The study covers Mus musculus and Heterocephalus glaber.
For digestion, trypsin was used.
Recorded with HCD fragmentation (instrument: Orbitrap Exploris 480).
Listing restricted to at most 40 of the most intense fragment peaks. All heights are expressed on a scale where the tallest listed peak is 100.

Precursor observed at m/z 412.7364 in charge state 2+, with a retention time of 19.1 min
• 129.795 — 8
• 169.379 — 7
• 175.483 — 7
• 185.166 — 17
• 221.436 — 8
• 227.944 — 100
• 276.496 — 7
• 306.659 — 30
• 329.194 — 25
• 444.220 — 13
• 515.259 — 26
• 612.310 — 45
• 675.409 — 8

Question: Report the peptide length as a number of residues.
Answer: It contains 8 residues.

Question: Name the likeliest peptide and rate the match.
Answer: VLPADGPR
Chance of being right: 99%
Other candidates: none

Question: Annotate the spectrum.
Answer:
y6: 612.310
y6 2+: 306.659
y5: 515.259
y3: 329.194
a2: 185.166
y4: 444.220

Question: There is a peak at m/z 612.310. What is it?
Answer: The ion y6 accounts for m/z 612.310: the last 6 residues (PADGPR), charge 1+.

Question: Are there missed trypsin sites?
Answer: Zero.

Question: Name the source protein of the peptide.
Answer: Serotransferrin (LOC101719398, G5BQA9, Heterocephalus glaber), residues 48 to 55.

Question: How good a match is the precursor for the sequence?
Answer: Calculation gives m/z 412.7349, hence an error of +3.7 ppm.